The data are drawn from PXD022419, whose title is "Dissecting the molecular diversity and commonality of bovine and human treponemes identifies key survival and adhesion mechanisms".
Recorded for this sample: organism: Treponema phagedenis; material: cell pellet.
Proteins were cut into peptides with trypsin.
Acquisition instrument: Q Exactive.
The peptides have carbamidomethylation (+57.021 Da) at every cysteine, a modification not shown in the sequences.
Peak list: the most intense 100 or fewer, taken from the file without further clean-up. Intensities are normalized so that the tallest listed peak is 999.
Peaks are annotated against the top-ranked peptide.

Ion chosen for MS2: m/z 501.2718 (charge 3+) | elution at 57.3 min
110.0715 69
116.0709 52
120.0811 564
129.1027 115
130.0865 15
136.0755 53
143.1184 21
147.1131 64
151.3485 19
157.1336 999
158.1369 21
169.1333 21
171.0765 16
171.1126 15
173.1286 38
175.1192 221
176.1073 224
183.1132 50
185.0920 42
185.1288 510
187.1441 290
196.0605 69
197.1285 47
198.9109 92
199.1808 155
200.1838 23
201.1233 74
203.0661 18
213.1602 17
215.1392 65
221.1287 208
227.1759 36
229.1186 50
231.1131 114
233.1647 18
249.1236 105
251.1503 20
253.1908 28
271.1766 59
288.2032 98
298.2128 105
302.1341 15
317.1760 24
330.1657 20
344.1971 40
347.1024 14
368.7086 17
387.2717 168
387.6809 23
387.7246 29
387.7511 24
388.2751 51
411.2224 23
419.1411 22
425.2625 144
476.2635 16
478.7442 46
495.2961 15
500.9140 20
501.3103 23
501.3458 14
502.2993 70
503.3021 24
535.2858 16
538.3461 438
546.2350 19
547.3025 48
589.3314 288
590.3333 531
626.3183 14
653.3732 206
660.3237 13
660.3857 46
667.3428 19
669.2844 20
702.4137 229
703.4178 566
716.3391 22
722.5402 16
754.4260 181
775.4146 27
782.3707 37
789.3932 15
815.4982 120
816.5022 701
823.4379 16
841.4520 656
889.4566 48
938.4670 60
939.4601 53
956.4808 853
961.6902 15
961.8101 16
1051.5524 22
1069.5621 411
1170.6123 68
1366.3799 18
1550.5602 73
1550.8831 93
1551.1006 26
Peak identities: y1+ +R at 175.1192 | y2+ +I at 288.2032 | y3+ +H at 425.2625 | y4+ +L at 538.3461 | y5+ +D at 653.3732 | y6+ +T at 754.4260 | y7+ +S at 841.4520 | y8+ +D at 956.4808 | y8++ at 478.7442 | y9+ +L at 1069.5621 | y9++ at 535.2858 | y10+ +T at 1170.6123 | b2+ +AI at 185.1288 | y2-NH3+ at 271.1766 | y6-H2O++ at 368.7086 | y7-H2O+ at 823.4379 | y8-H2O+ at 938.4670 | y9-H2O+ at 1051.5524 | a2+ at 157.1336 | int(TL-CO) at 187.1441 | int(TL-H2O) at 197.1285 | int(LD-CO) at 201.1233 | int(DS) at 203.0661 | int(TL) at 215.1392 | int(FT-CO) at 221.1287 | int(LD) at 229.1186 | int(FT-H2O) at 231.1131 | int(FT) at 249.1236 | int(LH) at 251.1503 | int(TLD) at 330.1657 | int(DSTD) at 419.1411 | Imm-H at 110.0715 | Imm-F at 120.0811 | a2+ isotope at 158.1369
Proposed peptides:
- AIFTLDSTDLHIR [99%]
PTMs: none | Chemical formula: C67H108N18O21 | Calculated mass: 1500.7936 Da | Mass error: -0.0 ppm | Matched intensity: 58% | Bond coverage: 11 of 12